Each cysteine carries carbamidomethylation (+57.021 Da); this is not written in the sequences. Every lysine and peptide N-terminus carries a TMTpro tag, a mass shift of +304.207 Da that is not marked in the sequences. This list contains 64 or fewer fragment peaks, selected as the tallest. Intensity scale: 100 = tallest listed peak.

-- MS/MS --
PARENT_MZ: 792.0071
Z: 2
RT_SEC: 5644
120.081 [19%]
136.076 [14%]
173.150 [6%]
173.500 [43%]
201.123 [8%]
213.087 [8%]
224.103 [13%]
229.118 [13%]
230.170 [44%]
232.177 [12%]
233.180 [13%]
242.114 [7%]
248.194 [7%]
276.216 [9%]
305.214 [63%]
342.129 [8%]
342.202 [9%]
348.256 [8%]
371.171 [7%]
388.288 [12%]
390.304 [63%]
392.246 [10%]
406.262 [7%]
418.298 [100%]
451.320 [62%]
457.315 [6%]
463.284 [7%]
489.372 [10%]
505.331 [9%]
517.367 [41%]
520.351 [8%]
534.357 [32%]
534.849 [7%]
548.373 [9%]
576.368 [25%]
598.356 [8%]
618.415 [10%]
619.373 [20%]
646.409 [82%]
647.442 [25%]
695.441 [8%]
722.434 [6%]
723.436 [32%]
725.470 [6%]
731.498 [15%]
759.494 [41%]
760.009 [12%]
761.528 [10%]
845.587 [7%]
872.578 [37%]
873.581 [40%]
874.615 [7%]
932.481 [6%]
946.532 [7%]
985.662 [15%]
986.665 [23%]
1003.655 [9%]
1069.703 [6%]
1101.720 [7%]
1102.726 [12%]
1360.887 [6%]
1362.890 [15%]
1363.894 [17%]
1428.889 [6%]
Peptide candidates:
  IVEILLM(+15.99)K: 0.99
Modifications: oxidation on M7 | Elemental formula: C61[13C]14H133N11[15N]4O18S | Monoisotopic mass: 1582.0025 Da | Precursor mass error: -1.8 ppm | Observed mass: 1582.000 Da | Stretches of unproven order: none
Peak annotations: whole tag at 305.21, int VEI at 342.20, a1+ at 390.30, b1+ at 418.30, y1+ at 451.32, a2+ at 489.37, b2+ at 517.37, y2-CH4SO+ at 534.36, y2+ at 598.36, a3+ at 618.42, b3+ at 646.41, y3-CH4SO+ at 647.44, a4+ at 731.50, b4+ at 759.49, precursor-CH4SO++ at 760.01, b5+ at 872.58, b5+ M+1 at 873.58, b6+ at 985.66, y7-CH4SO+ at 1101.72

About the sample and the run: Material from Rattus norvegicus was analysed. Recorded for this sample: material: whole brain. Protease used: trypsin. Acquired on Orbitrap Fusion with HCD.